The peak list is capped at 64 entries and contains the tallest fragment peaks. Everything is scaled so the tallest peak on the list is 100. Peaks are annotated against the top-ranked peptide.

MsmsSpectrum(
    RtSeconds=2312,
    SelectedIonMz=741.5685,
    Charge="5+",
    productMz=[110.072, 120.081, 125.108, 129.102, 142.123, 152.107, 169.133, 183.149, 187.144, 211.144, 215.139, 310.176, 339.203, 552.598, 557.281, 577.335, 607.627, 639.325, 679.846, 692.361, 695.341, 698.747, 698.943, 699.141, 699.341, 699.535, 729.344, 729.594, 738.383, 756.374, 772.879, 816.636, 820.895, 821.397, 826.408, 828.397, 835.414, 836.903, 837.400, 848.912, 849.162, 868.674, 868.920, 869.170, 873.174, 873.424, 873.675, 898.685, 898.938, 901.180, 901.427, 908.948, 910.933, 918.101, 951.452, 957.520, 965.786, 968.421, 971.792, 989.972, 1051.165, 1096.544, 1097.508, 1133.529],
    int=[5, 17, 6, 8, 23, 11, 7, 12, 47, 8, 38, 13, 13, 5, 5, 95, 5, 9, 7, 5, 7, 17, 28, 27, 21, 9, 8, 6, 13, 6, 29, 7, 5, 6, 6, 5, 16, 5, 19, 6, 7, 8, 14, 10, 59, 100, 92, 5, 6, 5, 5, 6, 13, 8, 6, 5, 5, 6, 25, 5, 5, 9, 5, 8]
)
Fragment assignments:
y2 310.18
y5 577.34
y6 692.36
y8 957.52
y11++ 679.85
y13++ 772.88
y14++ 837.40
y15++ 910.93
y15+++ 607.63
y17++ 989.97
y20++ 1133.53
y24+++ 918.10
y27+++ 1051.17
b2 215.14
y1-H2O 129.10
y14-H2O++ 828.40
a2 187.14
int(PLQ) 339.20
int(PLQYH) 639.33
immonium H 110.07
immonium F 120.08
Possible identities:
- LTPLQYHVTQEKGTESAFEGEYTHHKDPGIYK - 0.90
Theoretical neutral mass: 3702.7954 Da | Cleavages seen: 13 of 31 | Protein: Methionine-R-sulfoxide reductase B3 (MSRB3, Q8IXL7) | Measured neutral mass: 3702.806 Da

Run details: Biological source: Homo sapiens. The digest was prepared with trypsin. The spectra were recorded with HCD fragmentation.